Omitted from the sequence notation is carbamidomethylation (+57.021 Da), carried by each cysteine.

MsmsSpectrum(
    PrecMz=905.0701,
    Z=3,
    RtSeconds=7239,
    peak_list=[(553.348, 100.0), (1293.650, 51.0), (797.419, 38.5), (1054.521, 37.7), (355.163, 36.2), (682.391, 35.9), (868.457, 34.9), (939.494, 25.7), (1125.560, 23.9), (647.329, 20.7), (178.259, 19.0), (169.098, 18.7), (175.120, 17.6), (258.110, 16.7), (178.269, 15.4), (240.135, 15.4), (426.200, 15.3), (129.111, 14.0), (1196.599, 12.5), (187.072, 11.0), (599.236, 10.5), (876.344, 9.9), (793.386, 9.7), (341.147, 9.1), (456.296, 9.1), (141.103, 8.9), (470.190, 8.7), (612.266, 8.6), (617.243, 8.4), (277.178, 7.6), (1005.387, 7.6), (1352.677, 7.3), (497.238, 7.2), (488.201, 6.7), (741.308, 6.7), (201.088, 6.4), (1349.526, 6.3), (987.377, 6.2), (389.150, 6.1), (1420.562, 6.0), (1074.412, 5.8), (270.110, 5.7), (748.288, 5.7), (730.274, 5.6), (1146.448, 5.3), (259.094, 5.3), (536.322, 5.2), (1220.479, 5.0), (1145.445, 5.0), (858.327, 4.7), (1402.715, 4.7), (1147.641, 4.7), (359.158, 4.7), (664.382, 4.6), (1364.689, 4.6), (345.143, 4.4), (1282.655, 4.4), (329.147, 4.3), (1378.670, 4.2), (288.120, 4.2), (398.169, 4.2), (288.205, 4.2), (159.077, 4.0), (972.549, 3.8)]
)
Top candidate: ESAAEEMQESAGEAPAADAADEPPALR
Est. probability: 99%
Cleavages seen: 21 of 26
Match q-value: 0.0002
Protein: histidine kinase (RHE_CH00720, Q2KCA0)
Residues whose order the peaks leave open: E1-A3, S10-G12, P24-A25
Assigned peaks: internal-AP-CO 141.103; internal-SA 159.077; internal-AP 169.098; y1+ 175.120; internal-GE 187.072; internal-AE 201.088; internal-APA 240.135; internal-QE 258.110; internal-EE 259.094; b3-H2O+ 270.110; y5++ 277.178; b3+ 288.120; y2+ 288.205; internal-AGEA 329.147; b4-H2O+ 341.147; internal-QES 345.143; internal-GEAP 355.163; b4+ 359.158; internal-EMQ 389.150; internal-PAADA 426.200; y4+ 456.296; b5-H2O+ 470.190; b5+ 488.201; internal-PAADAA 497.238; y5-NH3+ 536.322; y5+ 553.348; b6-H2O+ 599.236; b6+ 617.243; y13++ 647.329; y6-H2O+ 664.382; y6+ 682.391; b7-H2O+ 730.274; b7+ 748.288; y7+ 797.419; b8-H2O+ 858.327; y8+ 868.457; b8+ 876.344; y9+ 939.494; b9-H2O+ 987.377; b9+ 1005.387; y10+ 1054.521; b10-H2O+ 1074.412; y11+ 1125.560; b11-H2O+ 1145.445; b11-H2O+ isotope 1146.448; y12+ 1196.599; b12+ 1220.479; y13+ 1293.650; b13+ 1349.526; y14+ 1364.689; b14+ 1420.562

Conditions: The sample comes from Rhizobium etli CFN 42. Sample conditions: strain: CFN42; material: bacteroids from root nodules; setting: symbiosis with Phaseolus vulgaris; time: 18 days post-inoculation. The proteins had been digested by trypsin. Tandem mass spectra were obtained on LTQ by means of HCD fragmentation.